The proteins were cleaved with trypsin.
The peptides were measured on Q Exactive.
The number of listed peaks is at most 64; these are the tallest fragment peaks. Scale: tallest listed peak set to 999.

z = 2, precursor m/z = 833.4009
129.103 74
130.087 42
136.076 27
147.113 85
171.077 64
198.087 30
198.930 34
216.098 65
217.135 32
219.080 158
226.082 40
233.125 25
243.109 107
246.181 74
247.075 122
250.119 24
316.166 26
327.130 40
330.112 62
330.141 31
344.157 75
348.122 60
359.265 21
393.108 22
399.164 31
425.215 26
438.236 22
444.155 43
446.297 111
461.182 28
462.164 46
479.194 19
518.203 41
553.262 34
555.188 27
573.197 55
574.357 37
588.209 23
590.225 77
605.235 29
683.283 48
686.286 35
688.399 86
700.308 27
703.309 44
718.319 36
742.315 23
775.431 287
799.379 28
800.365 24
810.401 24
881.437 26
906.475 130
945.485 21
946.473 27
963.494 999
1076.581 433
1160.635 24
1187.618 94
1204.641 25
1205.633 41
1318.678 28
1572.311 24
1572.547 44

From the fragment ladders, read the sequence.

The precursor, m/z 833.4009 with charge state 2+, has neutral mass 1664.787 Da.

The y ladder begins at 19.018 (water plus a proton) and is read from the C-terminus:
y1 147.113: +128.095 = K
y2 246.181: +99.068 = V
y3 359.265: +113.084 = L/I
y4 446.297: +87.032 = S
y5 574.357: +128.060 = Q
y6 688.399: +114.042 = N
y7 775.431: +87.032 = S
y8 906.475: +131.044 = M
y9 963.494: +57.019 = G
y10 1076.581: +113.087 = L/I
y11 1204.641: +128.060 = Q
y12 1318.678: +114.037 = N
Interval from the last y ion to the full peptide (MH+): 347.12 = an unresolved gap

From the N-terminus, the b series, with one proton (1.007) as its origin:
b2 247.075: +246.068 = perhaps D + M (order unknown)
b3 348.122: +101.047 = T
b4 462.164: +114.042 = N
b5 590.225: +128.061 = Q
b6 703.309: +113.084 = L/I

From these steps alone: [246.068 Da]TNQLGMSNQSLVK. Each L may be isoleucine.

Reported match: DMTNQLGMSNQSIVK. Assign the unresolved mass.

246.068: DM, 246.067 by calculation
Calculated mass 1664.786 Da; observed 1664.787 Da.

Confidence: confident, 99%
Fragment annotation:
mz,ion
129.103,y1-H2O
130.087,y1-NH3
147.113,y1
198.087,int. TN-H2O
216.098,int. TN
219.080,a2
243.109,int. NQ
246.181,y2
247.075,b2
330.112,b3-H2O
330.141,int. SNQ
344.157,int. TNQ
348.122,b3
359.265,y3
444.155,b4-H2O
446.297,y4
461.182,int. MSNQ
462.164,b4
573.197,b5-NH3
574.357,y5
590.225,b5
686.286,b6-NH3
688.399,y6
703.309,b6
742.315,b7-H2O
775.431,y7
906.475,y8
945.485,y9-H2O
946.473,y9-NH3
963.494,y9
1076.581,y10
1187.618,y11-NH3
1204.641,y11
1318.678,y12